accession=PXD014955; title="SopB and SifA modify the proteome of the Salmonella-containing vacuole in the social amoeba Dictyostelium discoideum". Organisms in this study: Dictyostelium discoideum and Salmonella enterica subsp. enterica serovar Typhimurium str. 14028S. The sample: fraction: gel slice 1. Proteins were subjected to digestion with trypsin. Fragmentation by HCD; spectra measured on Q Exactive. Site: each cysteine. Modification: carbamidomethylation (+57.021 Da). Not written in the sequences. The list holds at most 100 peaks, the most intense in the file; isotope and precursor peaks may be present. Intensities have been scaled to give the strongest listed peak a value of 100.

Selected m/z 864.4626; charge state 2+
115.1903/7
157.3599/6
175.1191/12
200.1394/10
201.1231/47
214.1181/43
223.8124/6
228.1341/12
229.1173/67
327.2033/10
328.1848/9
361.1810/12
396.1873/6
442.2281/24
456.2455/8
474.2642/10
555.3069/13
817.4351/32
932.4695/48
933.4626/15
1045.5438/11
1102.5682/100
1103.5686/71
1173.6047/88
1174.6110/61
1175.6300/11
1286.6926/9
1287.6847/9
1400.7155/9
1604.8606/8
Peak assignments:
175.1191 y1
200.1394 int. NL-CO
201.1231 a2
214.1181 int. VN
228.1341 int. NL
229.1173 b2
327.2033 int. IVN
328.1848 b3
361.1810 y3
442.2281 b4
474.2642 y4
555.3069 b5
817.4351 y7
932.4695 y8
1045.5438 y9
1102.5682 y10
1103.5686 y10 M+1
1173.6047 y11
1174.6110 y11 M+1
1286.6926 y12
1287.6847 y12 M+1
1400.7155 y13
Suggested sequence: DIVNLAGLDLTEIGER
Confidence: confident
PTMs: none
Chemical formula: C74H126N20O27
Monoisotopic mass: 1726.9101 Da
Observed mass: 1726.911 Da